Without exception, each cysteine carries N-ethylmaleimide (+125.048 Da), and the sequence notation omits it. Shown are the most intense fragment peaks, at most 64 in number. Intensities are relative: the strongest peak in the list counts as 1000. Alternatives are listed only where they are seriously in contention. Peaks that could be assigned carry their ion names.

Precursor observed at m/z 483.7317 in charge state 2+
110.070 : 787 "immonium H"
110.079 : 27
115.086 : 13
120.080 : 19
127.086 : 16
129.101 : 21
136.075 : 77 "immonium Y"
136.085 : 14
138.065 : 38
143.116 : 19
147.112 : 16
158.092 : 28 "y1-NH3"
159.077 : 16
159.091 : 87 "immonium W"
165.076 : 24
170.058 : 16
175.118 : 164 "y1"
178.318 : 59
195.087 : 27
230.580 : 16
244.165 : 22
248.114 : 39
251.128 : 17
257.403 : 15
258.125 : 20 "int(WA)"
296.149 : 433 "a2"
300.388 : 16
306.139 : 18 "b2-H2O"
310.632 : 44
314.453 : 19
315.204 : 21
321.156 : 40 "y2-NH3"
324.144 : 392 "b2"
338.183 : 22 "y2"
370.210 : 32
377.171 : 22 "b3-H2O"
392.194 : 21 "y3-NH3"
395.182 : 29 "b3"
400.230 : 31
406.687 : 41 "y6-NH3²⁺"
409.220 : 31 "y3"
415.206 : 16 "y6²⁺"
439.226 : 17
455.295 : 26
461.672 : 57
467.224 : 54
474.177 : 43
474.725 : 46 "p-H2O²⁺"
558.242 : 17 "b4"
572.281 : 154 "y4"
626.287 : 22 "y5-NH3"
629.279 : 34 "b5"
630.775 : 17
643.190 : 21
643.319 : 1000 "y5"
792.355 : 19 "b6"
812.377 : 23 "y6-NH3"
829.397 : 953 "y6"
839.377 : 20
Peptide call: HWAYAYR
Certainty: secure
Other contenders: -
Formula: C47H59N13O10
Calculated monoisotopic mass: 965.4508 Da
Explained intensity: 84%
Backbone bonds with an ion: 6 of 6
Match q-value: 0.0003

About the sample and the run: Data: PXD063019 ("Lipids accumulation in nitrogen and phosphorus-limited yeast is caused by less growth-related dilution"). The study covers Yarrowia lipolytica and Rhodotorula toruloides. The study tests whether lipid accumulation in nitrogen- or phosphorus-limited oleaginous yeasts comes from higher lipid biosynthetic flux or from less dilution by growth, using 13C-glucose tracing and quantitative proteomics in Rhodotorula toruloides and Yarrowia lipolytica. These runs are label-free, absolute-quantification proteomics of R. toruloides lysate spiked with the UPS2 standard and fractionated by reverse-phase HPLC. Recorded for this sample: strain: IFO0880; material: cells; method: label-free data-dependent acquisition, Orbitrap Fusion Lumos. Cleaved with trypsin. Fragmentation = HCD.